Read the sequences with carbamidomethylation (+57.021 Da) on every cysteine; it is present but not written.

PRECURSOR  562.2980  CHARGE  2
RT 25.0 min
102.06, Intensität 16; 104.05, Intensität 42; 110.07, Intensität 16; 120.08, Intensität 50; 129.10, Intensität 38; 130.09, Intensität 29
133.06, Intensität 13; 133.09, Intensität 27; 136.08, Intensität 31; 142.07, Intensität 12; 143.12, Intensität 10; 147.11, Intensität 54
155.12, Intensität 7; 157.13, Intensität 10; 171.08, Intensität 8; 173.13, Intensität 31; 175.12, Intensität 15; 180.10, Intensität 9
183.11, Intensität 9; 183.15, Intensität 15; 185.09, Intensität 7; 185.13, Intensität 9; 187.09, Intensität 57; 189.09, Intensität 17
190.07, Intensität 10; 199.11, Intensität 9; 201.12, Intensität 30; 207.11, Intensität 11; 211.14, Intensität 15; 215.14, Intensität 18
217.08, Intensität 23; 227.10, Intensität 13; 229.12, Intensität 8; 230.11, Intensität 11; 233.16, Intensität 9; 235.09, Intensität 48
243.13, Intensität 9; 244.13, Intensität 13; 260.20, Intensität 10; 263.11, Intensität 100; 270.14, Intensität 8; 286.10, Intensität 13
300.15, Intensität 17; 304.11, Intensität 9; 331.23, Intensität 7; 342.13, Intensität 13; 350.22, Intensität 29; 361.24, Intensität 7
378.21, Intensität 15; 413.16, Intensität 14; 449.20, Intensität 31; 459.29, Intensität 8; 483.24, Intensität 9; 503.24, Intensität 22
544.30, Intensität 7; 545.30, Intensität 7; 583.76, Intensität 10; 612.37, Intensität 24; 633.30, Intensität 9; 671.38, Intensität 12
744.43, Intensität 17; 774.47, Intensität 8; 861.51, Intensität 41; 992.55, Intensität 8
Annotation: 104.05 = imm M, 129.10 = y1-H2O, 130.09 = y1-NH3, 147.11 = y1, 235.09 = a2, 260.20 = y2, 331.23 = y3, 459.29 = y4, 774.47 = y7, 861.51 = y8, 992.55 = y9
Ranked matches:
* MMSTTIQAIK: 0.99
Elemental formula: C47H86N12O15S2; Precursor mass error: +3.3 ppm; Bond coverage: 7 of 9; Neutral mass: 1122.581 Da; Order not shown by the fragments: T4-I6

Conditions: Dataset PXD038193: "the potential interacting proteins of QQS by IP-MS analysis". In terms of species, the sample is from Arabidopsis thaliana. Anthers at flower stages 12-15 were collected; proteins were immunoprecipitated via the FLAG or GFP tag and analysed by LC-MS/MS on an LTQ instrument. Experimental condition: material: anthers; time: flower stage 12-15; genotype: QQS overexpression (35S:QQS-GFP); extract: anti-GFP immunoprecipitation. Protease: trypsin. The instrument in this experiment was LTQ; ions were fragmented by HCD.